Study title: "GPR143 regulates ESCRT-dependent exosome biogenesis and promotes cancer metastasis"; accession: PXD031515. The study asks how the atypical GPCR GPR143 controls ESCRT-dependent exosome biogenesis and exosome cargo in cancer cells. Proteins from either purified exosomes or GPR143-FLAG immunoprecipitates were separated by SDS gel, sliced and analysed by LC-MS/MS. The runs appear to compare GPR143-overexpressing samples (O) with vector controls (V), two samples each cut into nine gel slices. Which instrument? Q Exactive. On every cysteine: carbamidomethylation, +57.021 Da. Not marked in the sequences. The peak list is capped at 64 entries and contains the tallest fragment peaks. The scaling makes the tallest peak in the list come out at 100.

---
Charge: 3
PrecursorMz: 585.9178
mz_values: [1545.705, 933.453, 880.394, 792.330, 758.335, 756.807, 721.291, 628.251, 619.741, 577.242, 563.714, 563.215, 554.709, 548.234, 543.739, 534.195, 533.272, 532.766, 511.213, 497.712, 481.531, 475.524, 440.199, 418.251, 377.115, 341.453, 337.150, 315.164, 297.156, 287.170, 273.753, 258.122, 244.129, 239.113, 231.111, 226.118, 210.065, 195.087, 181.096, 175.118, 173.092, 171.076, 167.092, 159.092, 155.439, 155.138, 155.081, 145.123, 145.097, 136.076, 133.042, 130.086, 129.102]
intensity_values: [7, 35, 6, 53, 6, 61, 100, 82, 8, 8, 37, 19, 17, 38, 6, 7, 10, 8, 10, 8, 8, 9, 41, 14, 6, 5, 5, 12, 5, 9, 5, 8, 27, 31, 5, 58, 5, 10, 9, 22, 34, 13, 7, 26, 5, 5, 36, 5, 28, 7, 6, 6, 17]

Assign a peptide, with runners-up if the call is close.
ATAAWCTDSGSDDSRR - confident, 98%

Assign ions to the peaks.
133.04	immonium C(cam)
145.10	a(2)+
155.08	b(2)-H2O+
159.09	immonium W
173.09	b(2)+
175.12	y(1)+
226.12	b(3)-H2O+
244.13	b(3)+
258.12	int. AW
287.17	a(4)+
297.16	b(4)-H2O+
315.16	b(4)+
377.12	int. CTD
418.25	y(3)+
440.20	y(8)++
497.71	y(9)++
533.27	y(4)+
548.23	y(10)++
619.74	y(11)-NH3++
628.25	y(11)++
721.29	y(12)++
756.81	y(13)++